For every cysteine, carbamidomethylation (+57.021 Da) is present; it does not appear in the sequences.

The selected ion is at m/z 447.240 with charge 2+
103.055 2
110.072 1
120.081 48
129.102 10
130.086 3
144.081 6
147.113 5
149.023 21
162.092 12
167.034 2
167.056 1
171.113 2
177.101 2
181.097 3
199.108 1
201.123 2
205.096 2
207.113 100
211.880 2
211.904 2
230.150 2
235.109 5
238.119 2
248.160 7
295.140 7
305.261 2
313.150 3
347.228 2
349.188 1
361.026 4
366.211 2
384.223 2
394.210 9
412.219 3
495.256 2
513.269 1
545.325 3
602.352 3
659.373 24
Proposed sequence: SFGGPTVTK
Estimated confidence: 0.99
PTMs: none | Theoretical neutral mass: 892.4654 Da | Intensity explained: 73% | Cleavages seen: 6 of 8 | Protein's organism: Cupriavidus necator | Measured neutral mass: 892.465 Da
Assignments:
120.081,imm(F)
129.102,y_1-H2O
130.086,y_1-NH3
147.113,y_1
171.113,int. PT-CO
177.101,int. FG-CO
181.097,int. PT-H2O
199.108,int. PT
201.123,int. TV
205.096,int. FG
207.113,a_2
230.150,y_2-H2O
235.109,b_2
248.160,y_2
313.150,int. GGPT
347.228,y_3
545.325,y_5
602.352,y_6
659.373,y_7

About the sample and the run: Sample source (organism): Cupriavidus necator H16. The sample: strain: Re2058/pCB113 (derived from H16); material: promoter pull-down eluate from crude protein extract; medium: mineral salts medium with canola oil and urea; treatment: promoter DNA pull-down. For digestion, trypsin was used. Acquired on Q Exactive HF. These are deconvoluted peaks, so an ion of higher charge, the precursor included, can appear at its 1+ m/z.